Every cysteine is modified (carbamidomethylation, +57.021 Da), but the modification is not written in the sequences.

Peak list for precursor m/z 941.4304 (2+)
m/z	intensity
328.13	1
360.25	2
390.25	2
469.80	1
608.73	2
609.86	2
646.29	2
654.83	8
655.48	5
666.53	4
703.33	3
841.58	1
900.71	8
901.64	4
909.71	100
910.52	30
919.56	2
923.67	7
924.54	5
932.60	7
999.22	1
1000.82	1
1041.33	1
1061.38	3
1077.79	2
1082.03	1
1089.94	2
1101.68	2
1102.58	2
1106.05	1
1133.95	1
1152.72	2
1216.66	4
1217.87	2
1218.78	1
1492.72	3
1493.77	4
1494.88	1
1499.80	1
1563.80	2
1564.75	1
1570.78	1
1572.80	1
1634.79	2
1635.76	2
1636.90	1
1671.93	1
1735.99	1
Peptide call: (pyro)-QSM(ox)LDEIERDFEAATK
How sure: high, 90%
Mass error: +0.0 ppm | Explained intensity: 18% | Bond coverage: 7 of 15 | Neutral mass: 1880.846 Da
Peaks accounted for: 654.83 y11^2, 666.53 y6, 703.33 b6, 919.56 y8-H2O, 932.60 prec-H2O^2, 1101.68 b9, 1216.66 b10, 1492.72 b12, 1493.77 b12 iso1, 1563.80 b13, 1564.75 b13 iso1, 1634.79 b14, 1635.76 b14 iso1

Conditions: The biological source of the sample is Arabidopsis thaliana. Protease for the digest: trypsin. MS used: LTQ Orbitrap Velos. Fragments were measured at unit resolution, so match them within 0.5 m/z.